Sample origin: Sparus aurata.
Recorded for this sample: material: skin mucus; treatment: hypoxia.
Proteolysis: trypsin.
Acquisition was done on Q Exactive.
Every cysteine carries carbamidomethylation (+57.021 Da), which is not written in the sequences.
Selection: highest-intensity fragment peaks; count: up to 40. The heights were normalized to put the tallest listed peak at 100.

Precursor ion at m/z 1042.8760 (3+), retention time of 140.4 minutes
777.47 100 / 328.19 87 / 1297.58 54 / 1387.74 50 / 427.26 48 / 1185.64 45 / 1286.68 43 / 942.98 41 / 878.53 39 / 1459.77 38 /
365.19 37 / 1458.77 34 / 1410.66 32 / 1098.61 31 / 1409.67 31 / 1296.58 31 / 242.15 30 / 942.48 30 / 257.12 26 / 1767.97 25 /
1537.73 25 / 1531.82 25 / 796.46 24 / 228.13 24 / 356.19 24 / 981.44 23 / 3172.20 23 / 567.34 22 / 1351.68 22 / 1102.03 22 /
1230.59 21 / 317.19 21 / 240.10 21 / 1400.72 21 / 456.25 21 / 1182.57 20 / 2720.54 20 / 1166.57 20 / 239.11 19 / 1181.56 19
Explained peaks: {"y7": 777.47, "b3": 328.19, "y13": 1387.74, "b4": 427.26, "y11": 1185.64, "y12": 1286.68, "y8": 878.53, "y14 iso1": 1459.77, "y14": 1458.77, "y10": 1098.61, "int QL": 242.15, "int QQ": 257.12, "b7": 796.46, "int VQ": 228.13, "int VQQ": 356.19, "y5": 567.34, "y3": 317.19, "int DIVQ": 456.25}
Top hit: VDIVQQLLQCGASANAATTSGYTPLHLAAR
ID confidence: highly likely, 90%
Also possible: -
Share of listed intensity explained: 55%
Cleavages seen: 12 of 29
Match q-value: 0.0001
Protein match: Ankyrin 3 (ANK3, A0A671Z1N5)
Species: Sparus aurata
Precursor neutral mass: 3125.606 Da
Order not shown by the fragments: V1-I3, Q5-L7, L8-A16, G21-Y22, P24-L25, H26-L27, A28-R30